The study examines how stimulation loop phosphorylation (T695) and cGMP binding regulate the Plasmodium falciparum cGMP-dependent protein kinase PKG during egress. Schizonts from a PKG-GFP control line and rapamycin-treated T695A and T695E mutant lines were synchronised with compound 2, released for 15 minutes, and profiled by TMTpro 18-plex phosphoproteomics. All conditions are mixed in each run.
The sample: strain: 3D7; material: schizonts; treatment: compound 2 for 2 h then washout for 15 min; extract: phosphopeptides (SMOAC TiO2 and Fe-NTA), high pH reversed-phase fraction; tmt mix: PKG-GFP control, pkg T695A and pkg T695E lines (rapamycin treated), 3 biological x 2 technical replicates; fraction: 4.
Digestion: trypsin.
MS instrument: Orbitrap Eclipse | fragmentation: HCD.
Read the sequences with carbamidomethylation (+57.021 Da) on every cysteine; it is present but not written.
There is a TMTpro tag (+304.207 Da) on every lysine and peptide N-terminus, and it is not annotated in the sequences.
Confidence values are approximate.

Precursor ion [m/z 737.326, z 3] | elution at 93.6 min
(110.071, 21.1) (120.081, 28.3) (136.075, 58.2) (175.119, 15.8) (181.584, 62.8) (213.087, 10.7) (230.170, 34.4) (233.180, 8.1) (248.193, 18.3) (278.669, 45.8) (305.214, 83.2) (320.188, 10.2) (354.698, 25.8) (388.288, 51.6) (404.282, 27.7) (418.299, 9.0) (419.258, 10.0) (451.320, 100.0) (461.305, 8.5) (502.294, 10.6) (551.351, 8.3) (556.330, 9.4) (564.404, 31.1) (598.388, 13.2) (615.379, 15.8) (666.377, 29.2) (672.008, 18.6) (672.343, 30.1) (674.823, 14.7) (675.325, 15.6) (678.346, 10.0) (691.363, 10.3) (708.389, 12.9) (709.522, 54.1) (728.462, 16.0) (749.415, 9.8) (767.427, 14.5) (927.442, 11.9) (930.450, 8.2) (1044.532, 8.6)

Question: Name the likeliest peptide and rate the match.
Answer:
1. VFDTYNFDS(ph)T(ph)PRQR (confidence 0.95)

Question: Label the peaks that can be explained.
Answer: 175.12 y1, 556.33 y4, 278.67 y4 2+, 404.28 b1, 551.35 b2, 666.38 b3, 767.43 b4, 1044.53 b6, 320.19 y5-H3PO4 2+, 749.42 b4-H2O, 120.08 imm F, 136.08 imm Y, 305.21 intact tag